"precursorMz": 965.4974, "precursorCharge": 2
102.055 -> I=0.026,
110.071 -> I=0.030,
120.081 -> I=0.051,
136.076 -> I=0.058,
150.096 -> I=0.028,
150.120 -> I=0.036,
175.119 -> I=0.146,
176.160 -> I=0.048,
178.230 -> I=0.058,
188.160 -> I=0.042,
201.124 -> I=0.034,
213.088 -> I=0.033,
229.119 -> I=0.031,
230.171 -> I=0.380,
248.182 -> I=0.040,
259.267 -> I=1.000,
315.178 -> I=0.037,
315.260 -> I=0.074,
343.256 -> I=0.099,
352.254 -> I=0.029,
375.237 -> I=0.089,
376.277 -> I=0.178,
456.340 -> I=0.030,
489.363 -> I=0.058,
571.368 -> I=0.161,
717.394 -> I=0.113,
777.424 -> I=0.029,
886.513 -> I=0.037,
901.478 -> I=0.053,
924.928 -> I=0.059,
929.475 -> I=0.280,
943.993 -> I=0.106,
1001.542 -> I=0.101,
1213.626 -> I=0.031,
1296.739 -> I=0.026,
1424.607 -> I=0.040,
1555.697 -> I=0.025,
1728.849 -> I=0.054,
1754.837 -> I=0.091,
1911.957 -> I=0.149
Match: (tmt)-LIDISDDPDLNDSLR
Reliability: 0.99
Calculated monoisotopic mass: 1928.9894 Da | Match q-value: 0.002 | Protein's organism: Bacillus subtilis | Neutral mass: 1928.980 Da | Peptide ends: one end was not made by the enzyme
Fragment ions:
ion	m/z
tag ion	230.171
y8	929.475
b3	571.368
y1	175.119
y6	717.394
b7	1001.542
b1	343.256
y3	375.237
a1	315.260
b6	886.513
b9	1213.626
b2	456.340

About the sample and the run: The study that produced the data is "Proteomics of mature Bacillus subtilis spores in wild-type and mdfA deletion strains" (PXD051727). Species of origin: Bacillus subtilis PY79. Recorded for this sample: strain: PY79; material: mature spores; extract: high pH reversed-phase peptide fraction; fraction: 1. Proteins were cut into peptides with trypsin. These spectra were measured on Orbitrap Fusion.